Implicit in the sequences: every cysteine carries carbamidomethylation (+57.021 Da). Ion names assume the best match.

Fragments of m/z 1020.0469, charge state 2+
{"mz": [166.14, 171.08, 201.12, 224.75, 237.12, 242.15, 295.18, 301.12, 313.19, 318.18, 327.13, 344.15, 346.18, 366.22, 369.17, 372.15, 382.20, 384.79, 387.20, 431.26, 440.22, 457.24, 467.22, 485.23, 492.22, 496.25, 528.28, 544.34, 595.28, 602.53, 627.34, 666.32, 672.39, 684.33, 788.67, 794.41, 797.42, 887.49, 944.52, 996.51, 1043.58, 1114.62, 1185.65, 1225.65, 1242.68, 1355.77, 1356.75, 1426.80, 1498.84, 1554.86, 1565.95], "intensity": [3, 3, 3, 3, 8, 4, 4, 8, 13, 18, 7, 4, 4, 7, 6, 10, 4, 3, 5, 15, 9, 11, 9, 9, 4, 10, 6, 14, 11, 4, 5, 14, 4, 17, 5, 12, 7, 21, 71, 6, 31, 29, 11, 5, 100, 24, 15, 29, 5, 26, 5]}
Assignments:
y3 +GNK	318.18
y4 +I	431.26
y5 +L	544.34
y7 +GA	672.39
y10 +GGT	887.49
y11 +G	944.52
y12 +V	1043.58
y13 +A	1114.62
y14 +A	1185.65
y15 +G	1242.68
y16 +I	1355.77
y17 +A	1426.80
y19 +GA	1554.86
b4	301.12
b5 +A	372.15
b6 +L	485.23
b9 +GAA	684.33
b10 +I	797.42
b13 +GAA	996.51
y15-NH3	1225.65
b6-H2O	467.22
b8-H2O	595.28
b9-H2O	666.32
a5	344.15
a6	457.24
ALG internal	242.15
AALG internal	313.19
Ranked matches:
- GGN[+0.9840]AALGAAIGAAVGGGTGALIGNK	0.95
Modified residues: deamidation on N3 | Calculated monoisotopic mass: 2038.0807 Da | Share of listed intensity explained: 79% | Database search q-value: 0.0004

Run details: The material is from Flavobacterium johnsoniae. The sample: strain: CJ1827 (streptomycin-resistant derivative of ATCC 17061); material: cell lysate; medium: Casitone Yeast Extract (CYE); extract: anti-GFP co-immunoprecipitation after DSSO cross-linking. The digest was prepared with trypsin. The measurements were made on Q Exactive Plus. Charge deconvolution was applied to those fragments whose charge was readable.